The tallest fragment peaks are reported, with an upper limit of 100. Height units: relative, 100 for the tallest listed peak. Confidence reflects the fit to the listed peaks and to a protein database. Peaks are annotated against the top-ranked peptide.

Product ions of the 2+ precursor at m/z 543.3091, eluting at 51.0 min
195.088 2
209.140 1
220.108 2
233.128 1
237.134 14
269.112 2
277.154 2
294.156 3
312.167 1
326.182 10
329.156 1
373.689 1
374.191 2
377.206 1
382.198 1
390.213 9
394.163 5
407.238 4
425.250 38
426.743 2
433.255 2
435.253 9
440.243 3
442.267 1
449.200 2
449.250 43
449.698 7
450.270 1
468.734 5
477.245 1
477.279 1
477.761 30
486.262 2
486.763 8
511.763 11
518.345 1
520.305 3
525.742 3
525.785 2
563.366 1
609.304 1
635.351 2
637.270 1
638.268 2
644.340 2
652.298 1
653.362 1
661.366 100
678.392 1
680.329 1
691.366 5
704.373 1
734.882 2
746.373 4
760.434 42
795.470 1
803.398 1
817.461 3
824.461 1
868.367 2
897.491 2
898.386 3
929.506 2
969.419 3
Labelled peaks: 326.182 is y3 +HGL; 425.250 is y4 +V; 653.362 is y6 +LD; 929.506 is y8 +YI; 433.255 is b3 +RYI; 661.366 is b5 +LD; 760.434 is b6 +V; 897.491 is b7 +H; 449.250 is b7++; 477.761 is b8++ +G; 407.238 is y4-H2O; 635.351 is y6-H2O; 644.340 is b5-NH3; 440.243 is b7-H2O++; 195.088 is int(HG); 209.140 is int(VH-CO); 237.134 is int(VH); 277.154 is int(YI); 294.156 is int(VHG)
Likeliest peptide: RYILDVHGL
Certainty: 0.99
Formula: C50H80N14O13 | Calculated monoisotopic mass: 1084.6029 Da | Error: +0.7 ppm | Intensity explained: 71% | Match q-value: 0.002 | From protein: Opsin-3 (OPN3, Q9H1Y3) | Location: 178-186 | Protein's organism: Homo sapiens

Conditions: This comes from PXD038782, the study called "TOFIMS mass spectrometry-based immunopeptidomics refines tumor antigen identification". The analysed material came from Homo sapiens. Sample conditions: extract: HLA ligand immunoaffinity purification; method: Orbitrap Fusion Lumos DDA. Proteolytic digestion was not part of the sample preparation. Spectra were acquired by CID fragmentation.